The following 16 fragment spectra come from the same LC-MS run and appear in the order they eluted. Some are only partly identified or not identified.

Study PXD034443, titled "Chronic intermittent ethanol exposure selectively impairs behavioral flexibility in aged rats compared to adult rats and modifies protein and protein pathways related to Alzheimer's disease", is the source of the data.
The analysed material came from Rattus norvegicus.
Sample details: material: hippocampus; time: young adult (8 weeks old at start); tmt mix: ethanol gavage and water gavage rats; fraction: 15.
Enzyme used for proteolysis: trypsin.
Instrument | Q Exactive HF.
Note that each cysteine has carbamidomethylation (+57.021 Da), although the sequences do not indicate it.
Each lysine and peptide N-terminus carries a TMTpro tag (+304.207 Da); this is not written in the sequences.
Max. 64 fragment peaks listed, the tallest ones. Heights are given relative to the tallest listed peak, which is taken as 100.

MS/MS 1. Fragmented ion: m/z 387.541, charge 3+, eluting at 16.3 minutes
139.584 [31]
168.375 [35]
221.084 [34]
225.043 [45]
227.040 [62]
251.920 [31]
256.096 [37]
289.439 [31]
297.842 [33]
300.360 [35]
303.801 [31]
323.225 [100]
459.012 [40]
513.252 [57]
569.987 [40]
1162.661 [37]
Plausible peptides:
1. NTQGGHSR (60%)
Ion assignments: 513.252 (y5)

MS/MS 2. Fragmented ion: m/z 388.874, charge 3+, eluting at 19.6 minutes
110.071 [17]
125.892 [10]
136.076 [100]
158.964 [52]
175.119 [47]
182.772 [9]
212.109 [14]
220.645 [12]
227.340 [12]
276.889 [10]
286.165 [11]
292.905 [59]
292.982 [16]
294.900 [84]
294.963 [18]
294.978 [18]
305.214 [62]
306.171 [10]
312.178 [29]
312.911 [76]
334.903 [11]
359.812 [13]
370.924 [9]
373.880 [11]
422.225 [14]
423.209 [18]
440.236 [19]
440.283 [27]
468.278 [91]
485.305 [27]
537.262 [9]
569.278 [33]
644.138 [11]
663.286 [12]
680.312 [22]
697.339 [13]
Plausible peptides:
1. YQDAHAR (40%)
Ion assignments: 110.071 (imm(H)), 136.076 (imm(Y)), 175.119 (y1), 305.214 (whole tag), 440.283 (a1), 468.278 (b1), 569.278 (y5), 680.312 (y6-NH3), 697.339 (y6)

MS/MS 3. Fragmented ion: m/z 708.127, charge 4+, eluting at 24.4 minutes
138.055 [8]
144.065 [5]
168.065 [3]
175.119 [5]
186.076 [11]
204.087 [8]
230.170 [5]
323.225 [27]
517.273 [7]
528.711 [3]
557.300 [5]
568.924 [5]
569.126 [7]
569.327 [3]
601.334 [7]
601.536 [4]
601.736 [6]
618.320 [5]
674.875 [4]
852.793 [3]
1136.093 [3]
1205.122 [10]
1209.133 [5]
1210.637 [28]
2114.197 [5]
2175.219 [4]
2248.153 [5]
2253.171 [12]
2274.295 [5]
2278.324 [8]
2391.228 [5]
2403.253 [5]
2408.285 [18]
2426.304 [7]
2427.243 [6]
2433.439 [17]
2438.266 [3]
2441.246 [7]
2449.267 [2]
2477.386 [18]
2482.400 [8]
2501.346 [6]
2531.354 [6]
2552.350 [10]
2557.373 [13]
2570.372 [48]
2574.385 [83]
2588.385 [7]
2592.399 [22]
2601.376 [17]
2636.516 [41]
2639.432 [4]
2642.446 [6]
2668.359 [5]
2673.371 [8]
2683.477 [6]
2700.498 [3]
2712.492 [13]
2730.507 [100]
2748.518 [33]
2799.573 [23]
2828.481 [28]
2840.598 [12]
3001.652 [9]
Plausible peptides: none found

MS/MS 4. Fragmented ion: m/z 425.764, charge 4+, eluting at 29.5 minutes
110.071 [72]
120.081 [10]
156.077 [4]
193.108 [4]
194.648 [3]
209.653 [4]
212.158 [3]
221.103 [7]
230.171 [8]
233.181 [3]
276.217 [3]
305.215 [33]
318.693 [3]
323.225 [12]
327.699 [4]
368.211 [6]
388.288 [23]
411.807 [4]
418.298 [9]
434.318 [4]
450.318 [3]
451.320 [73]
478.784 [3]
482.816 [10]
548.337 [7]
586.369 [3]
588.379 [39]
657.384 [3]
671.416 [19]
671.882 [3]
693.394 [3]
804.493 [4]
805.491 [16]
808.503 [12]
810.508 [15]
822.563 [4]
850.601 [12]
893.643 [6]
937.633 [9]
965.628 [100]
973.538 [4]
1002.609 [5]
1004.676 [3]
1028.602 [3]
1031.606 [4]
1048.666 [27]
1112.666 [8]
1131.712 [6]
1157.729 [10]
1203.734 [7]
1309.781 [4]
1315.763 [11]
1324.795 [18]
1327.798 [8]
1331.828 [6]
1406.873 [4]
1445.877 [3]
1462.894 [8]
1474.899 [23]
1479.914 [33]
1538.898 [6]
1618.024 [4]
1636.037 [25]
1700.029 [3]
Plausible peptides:
1. LPITYSNRK (45%)
Ion assignments: 305.215 (whole tag), 418.298 (b1), 451.320 (y1), 808.503 (y4), 1700.029 (p)

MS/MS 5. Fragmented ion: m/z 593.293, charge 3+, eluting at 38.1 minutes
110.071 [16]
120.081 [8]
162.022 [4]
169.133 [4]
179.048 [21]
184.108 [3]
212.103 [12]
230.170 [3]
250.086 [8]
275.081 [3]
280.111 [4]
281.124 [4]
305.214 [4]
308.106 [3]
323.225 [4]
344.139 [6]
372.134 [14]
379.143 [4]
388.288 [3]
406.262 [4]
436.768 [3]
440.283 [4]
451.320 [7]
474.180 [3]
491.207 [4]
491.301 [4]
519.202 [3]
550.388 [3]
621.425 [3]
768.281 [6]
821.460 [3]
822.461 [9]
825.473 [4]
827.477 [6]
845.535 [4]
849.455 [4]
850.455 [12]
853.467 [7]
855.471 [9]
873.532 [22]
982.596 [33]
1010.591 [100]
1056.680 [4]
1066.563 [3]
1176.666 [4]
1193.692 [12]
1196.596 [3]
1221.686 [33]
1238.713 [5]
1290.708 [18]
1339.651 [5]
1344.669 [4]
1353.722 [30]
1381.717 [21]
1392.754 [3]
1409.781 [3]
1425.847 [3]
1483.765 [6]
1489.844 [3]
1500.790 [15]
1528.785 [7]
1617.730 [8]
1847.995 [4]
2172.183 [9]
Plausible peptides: unknown

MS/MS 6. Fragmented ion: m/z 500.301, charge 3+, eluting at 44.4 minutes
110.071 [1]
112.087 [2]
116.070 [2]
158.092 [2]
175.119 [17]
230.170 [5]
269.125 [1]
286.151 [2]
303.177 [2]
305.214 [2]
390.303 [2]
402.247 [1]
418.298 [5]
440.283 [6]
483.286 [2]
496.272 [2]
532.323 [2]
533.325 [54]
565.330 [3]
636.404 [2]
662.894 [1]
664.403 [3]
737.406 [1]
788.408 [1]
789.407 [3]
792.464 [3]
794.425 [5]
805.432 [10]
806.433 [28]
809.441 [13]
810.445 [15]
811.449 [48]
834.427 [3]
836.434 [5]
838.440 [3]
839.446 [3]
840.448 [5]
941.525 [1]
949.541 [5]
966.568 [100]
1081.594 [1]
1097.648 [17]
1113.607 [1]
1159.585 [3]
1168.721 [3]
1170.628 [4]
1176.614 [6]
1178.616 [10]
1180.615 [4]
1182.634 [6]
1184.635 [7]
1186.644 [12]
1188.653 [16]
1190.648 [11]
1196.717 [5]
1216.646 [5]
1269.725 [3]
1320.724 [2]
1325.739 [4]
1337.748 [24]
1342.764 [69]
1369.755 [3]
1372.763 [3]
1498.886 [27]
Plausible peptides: no reliable match

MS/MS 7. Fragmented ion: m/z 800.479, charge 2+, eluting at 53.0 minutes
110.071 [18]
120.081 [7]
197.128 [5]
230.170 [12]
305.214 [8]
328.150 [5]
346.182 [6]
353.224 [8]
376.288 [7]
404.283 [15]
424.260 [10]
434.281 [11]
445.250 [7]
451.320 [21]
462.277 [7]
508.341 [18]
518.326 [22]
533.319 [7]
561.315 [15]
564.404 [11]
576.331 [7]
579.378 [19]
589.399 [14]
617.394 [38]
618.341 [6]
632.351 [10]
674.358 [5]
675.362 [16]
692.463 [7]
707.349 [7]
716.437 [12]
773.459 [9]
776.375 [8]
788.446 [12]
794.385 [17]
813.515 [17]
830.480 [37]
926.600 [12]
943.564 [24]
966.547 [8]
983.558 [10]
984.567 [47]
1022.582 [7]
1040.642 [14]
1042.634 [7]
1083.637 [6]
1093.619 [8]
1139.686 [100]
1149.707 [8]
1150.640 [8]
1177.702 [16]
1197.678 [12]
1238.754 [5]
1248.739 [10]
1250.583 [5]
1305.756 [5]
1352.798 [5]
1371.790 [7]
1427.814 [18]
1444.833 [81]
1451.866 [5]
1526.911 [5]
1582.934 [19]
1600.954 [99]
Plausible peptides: unknown

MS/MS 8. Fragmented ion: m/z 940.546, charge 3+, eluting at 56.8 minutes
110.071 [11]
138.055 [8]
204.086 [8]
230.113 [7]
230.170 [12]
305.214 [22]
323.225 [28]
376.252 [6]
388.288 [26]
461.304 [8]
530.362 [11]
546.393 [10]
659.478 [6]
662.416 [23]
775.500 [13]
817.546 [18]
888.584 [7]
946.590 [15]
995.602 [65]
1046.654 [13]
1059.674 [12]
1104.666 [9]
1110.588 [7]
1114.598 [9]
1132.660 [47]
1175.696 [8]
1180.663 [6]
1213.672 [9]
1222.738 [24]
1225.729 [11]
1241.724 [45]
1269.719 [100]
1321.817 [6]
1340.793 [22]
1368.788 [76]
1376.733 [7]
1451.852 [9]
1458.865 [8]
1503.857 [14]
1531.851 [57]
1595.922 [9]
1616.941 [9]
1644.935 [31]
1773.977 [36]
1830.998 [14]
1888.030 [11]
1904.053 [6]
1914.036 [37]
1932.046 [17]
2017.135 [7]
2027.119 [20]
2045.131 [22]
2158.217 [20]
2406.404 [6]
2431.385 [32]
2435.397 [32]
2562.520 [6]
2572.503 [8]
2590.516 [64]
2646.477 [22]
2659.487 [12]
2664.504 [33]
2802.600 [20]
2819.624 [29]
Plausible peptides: not identified

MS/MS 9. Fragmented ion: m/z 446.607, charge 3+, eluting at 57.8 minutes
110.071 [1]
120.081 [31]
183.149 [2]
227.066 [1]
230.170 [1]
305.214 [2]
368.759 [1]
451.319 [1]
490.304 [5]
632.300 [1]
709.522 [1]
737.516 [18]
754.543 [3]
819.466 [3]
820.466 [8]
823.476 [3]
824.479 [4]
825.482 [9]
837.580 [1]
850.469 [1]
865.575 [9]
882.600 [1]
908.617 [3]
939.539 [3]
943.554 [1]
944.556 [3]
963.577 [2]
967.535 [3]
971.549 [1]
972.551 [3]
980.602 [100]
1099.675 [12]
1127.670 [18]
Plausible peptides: unknown

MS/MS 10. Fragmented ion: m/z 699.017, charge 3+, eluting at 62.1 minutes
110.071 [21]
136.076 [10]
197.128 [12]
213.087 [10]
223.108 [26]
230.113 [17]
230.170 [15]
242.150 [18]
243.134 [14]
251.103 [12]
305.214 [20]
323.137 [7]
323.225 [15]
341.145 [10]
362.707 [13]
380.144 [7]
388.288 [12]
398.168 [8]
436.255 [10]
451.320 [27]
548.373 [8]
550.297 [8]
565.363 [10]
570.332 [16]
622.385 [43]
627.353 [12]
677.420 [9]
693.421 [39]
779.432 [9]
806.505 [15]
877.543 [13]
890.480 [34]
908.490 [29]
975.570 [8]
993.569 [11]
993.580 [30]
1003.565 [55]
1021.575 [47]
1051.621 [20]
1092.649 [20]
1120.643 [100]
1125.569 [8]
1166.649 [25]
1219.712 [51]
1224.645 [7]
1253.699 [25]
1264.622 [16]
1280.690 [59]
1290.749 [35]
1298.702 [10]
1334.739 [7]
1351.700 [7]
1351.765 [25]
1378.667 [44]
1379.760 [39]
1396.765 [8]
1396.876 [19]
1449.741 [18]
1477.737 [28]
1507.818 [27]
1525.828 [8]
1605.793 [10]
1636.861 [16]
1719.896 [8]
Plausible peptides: no peptide assigned

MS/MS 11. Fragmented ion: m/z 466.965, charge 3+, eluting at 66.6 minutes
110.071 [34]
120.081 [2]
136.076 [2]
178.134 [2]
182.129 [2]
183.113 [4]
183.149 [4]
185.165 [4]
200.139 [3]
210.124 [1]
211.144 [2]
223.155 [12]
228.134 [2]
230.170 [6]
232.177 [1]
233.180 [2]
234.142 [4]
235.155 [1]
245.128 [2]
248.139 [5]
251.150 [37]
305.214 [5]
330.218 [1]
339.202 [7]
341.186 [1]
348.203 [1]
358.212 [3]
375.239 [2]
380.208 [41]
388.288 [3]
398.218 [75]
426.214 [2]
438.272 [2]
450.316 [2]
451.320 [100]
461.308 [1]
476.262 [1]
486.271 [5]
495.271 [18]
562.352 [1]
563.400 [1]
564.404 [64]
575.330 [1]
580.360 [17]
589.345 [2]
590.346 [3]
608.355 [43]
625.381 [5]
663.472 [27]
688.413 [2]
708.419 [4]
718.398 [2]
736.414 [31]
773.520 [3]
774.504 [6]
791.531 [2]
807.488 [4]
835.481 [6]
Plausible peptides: none found

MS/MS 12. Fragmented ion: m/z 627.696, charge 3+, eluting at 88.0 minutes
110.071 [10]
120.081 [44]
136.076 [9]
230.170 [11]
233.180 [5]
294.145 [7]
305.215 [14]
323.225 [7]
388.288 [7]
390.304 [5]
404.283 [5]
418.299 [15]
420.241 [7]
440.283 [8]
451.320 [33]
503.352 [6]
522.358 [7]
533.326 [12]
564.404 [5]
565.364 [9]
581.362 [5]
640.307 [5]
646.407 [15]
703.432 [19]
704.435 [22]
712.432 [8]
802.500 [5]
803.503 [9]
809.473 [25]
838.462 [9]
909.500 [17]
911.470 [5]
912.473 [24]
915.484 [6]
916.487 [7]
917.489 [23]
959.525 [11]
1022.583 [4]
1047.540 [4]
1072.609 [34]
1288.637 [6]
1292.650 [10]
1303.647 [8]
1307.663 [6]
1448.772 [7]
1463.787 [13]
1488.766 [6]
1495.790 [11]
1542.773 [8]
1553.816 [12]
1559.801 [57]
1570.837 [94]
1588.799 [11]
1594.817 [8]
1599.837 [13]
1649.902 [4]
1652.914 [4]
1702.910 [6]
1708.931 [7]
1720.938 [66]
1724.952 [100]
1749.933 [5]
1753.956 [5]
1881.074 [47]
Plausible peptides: none found

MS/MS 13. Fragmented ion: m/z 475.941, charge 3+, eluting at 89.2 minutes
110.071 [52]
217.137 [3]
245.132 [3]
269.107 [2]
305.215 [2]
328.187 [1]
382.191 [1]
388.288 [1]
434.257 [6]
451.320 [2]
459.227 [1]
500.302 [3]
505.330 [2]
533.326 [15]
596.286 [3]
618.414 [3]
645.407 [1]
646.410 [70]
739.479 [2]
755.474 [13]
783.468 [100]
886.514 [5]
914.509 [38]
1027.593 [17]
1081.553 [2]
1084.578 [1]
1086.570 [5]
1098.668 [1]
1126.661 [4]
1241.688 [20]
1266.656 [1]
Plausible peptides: unidentified

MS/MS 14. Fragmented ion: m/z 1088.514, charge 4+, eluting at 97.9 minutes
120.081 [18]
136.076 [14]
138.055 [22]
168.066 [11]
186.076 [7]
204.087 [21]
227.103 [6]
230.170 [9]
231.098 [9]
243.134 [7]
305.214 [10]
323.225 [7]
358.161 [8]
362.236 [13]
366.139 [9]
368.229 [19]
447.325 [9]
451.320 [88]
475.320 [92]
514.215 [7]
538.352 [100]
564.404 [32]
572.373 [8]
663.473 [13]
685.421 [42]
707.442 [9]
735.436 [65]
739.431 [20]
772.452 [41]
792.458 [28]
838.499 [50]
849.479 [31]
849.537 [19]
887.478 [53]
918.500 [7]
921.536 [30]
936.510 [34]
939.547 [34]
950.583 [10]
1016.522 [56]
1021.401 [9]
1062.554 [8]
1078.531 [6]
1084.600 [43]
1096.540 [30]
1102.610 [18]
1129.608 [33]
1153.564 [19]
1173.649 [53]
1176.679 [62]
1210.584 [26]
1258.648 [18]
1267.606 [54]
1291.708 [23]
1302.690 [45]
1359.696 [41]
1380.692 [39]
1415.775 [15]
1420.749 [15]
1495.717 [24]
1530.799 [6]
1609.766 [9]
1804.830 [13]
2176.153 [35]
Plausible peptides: none found

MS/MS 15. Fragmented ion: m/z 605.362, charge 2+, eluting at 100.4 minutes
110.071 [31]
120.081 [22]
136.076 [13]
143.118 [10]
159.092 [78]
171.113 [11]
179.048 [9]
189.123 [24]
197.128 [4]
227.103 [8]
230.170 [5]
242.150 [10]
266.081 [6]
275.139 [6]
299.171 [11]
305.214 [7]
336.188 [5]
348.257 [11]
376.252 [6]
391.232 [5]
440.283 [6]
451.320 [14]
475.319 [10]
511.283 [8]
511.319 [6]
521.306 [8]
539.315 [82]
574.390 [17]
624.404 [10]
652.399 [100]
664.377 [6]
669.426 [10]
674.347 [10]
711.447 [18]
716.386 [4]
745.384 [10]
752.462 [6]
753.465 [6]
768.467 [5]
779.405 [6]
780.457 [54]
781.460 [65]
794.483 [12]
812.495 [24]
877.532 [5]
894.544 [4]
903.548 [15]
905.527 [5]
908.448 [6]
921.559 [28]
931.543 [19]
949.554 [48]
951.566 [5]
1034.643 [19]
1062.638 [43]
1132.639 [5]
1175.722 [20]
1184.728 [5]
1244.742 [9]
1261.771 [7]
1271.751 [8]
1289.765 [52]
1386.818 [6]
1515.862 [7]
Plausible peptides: no reliable match

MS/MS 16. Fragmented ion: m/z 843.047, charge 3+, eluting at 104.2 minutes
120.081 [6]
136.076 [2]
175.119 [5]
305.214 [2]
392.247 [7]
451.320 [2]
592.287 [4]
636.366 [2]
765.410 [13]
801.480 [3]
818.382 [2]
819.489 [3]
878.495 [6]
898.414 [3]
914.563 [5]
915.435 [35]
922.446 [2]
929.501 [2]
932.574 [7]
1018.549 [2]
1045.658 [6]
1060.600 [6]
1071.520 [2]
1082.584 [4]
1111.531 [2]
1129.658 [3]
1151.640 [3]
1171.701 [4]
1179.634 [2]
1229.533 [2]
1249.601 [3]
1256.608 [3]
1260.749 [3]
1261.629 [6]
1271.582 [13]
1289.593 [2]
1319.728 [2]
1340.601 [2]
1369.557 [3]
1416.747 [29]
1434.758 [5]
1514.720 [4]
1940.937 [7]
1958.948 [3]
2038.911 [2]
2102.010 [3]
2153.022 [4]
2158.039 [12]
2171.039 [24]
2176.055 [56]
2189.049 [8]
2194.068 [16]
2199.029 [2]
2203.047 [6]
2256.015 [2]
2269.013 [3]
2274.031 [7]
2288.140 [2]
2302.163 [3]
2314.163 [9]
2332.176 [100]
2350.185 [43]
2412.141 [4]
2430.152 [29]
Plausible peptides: unknown